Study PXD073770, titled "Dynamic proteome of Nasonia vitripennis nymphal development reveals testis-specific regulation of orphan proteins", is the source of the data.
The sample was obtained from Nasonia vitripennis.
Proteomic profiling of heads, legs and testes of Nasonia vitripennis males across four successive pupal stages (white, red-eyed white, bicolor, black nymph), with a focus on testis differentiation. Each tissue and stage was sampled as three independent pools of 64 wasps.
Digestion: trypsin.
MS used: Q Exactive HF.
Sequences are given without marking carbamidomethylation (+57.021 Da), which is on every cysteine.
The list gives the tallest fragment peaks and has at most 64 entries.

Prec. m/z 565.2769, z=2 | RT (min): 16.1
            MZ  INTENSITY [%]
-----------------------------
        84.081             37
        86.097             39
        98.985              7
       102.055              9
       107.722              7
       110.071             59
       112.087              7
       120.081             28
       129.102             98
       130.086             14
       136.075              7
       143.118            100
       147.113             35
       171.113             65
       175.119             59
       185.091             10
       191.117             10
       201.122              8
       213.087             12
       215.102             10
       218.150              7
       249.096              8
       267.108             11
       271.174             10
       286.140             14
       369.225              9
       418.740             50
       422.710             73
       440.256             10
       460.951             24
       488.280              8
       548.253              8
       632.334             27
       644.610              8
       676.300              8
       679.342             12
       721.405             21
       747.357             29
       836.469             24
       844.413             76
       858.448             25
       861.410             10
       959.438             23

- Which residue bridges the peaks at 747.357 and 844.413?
  Observed 97.056, residue mass 97.053, matched to proline (P).

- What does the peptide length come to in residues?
  12 residues.

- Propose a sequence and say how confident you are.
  {"AVDPDGSGNVAK": "99%"}

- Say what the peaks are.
  147.113 y1, 218.150 y2, 488.280 y5, 632.334 y7, 747.357 y8, 844.413 y9, 422.710 y9^2, 959.438 y10, 171.113 b2, 286.140 b3, 129.102 y1-H2O, 130.086 y1-NH3, 201.122 y2-NH3, 143.118 a2, 185.091 int. DP-CO, 213.087 int. DP, 215.102 int. VD, 84.081 Imm-K-NH3

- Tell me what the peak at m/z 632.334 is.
  That peak, m/z 632.334, is y7: the last 7 residues (GSGNVAK), charge 1+.

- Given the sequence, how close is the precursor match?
  Computed m/z 565.2778, giving -1.7 ppm error.

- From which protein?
  Virilizer N-terminal domain-containing protein (A0A7M7LS22), residues 917 to 928; it is shared, with other genes numbering 1.

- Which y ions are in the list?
  y1, y2, y5, y7, y8, y9 and y10.